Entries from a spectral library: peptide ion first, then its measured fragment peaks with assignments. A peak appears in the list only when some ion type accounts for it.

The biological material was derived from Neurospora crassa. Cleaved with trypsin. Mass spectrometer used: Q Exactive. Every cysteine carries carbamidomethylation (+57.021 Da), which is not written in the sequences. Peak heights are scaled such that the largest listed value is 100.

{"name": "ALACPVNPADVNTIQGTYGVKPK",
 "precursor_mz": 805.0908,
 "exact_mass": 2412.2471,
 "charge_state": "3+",
 "productMz": [129.103, 133.043, 136.076, 147.113, 157.134, 185.129, 226.156, 244.166, 256.166, 284.125, 311.172, 357.160, 372.262, 383.194, 398.166, 416.196, 471.201, 497.235, 528.353, 844.449, 849.484, 901.469, 960.517, 977.540, 1305.708],
 "ab": [53, 37, 52, 11, 79, 100, 14, 42, 36, 19, 46, 15, 19, 8, 13, 9, 8, 12, 11, 10, 25, 8, 20, 24, 11],
 "annotation": ["y1-18", "immonium C(cam)", "immonium Y", "y1", "a2", "b2", "y2-18", "y2", "b3", "int PAD", "int PVN", "int CPV", "y3", "int PADV", "int NPAD", "b4", "int CPVN", "int PADVN", "y5", "y16^2", "y8", "y17^2", "y9-17", "y9", "y12"]}
Probability: 0.99